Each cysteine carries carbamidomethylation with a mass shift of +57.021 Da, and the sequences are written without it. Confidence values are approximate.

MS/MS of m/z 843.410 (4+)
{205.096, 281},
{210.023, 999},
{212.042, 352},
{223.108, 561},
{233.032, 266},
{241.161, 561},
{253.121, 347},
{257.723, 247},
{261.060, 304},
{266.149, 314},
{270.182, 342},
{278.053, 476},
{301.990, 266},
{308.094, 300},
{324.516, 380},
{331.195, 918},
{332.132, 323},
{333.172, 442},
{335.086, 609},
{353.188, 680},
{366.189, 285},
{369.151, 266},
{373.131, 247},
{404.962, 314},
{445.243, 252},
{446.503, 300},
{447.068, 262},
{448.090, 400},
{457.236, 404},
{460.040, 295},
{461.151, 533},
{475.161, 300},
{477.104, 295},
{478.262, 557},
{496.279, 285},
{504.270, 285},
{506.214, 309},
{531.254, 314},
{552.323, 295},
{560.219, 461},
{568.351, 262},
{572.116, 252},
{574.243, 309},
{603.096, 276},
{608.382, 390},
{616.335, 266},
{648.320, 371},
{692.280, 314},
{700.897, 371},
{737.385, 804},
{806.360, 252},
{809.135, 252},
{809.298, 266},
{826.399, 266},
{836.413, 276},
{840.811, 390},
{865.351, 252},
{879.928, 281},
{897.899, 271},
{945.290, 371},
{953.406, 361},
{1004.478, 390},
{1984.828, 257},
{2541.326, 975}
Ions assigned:
y3	331.195
y7	737.385
y4	478.262
y14-NH3^2	700.897
y5-H2O^2	266.149
Putative IDs:
- NSEEDTDVITDKNDVYDVGVLAQITSAFPSK, possible
Measured neutral mass: 3369.611 Da

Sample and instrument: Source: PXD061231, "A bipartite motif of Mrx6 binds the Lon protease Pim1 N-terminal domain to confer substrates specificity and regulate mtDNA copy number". In terms of species, the sample is from Saccharomyces cerevisiae. Sample conditions: material: mitochondria. The enzyme used for digestion was trypsin. Run on impact II. Note that fragments of known charge are reported as if singly charged.